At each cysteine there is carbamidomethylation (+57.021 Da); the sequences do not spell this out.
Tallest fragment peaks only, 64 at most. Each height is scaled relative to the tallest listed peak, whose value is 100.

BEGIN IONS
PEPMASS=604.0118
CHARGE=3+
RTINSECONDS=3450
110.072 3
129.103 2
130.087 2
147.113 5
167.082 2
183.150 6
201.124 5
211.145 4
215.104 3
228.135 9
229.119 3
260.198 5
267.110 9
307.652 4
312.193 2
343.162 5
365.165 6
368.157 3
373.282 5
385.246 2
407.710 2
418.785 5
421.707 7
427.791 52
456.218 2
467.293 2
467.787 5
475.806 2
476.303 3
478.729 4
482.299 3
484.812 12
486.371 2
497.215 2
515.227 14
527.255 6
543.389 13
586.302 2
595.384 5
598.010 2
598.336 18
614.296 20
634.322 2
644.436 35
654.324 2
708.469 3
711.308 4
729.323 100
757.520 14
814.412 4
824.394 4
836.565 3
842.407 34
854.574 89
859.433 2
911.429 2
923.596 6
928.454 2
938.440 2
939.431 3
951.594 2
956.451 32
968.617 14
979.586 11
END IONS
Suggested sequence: HETFVDINPLTGIILK (confidence 0.99)
Modifications: none | Molecular formula: C84H136N20O24 | Theoretical neutral mass: 1809.0036 Da | Precursor mass error: +5.5 ppm | Protein: Lysosome membrane protein 2 (SCARB2, Q14108) | Protein positions: 363-378 | Protein's organism: Homo sapiens | Stretches of unproven order: H1-E2
Fragment ions:
- 147.113: y1
- 260.198: y2
- 373.282: y3
- 486.371: y4
- 543.389: y5
- 644.436: y6
- 757.520: y7
- 854.574: y8
- 427.791: y8 2+
- 968.617: y9
- 484.812: y9 2+
- 267.110: b2
- 368.157: b3
- 515.227: b4
- 614.296: b5
- 307.652: b5 2+
- 729.323: b6
- 365.165: b6 2+
- 842.407: b7
- 421.707: b7 2+
- 956.451: b8
- 478.729: b8 2+
- 527.255: b9 2+
- 634.322: b11 2+
- 129.103: y1-H2O
- 130.087: y1-NH3
- 836.565: y8-H2O
- 418.785: y8-H2O 2+
- 951.594: y9-NH3
- 475.806: y9-H2O 2+
- 476.303: y9-NH3 2+
- 497.215: b4-H2O
- 711.308: b6-H2O
- 824.394: b7-H2O
- 938.440: b8-H2O
- 939.431: b8-NH3
- 654.324: b12-NH3 2+
- 586.302: a5
- 814.412: a7
- 928.454: a8
- 598.010: prec-H2O 3+
- 598.336: prec-NH3 3+
- 183.150: int PL-CO
- 201.124: int DI-CO
- 211.145: int PL
- 215.104: int VD
- 228.135: int IN
- 229.119: int DI
- 312.193: int PLT
- 343.162: int DIN
- 385.246: int LTGI
- 482.299: int PLTGI
- 595.384: int PLTGII
- 110.072: H immonium

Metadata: The sample was taken from Homo sapiens. Fragmentation was done with HCD.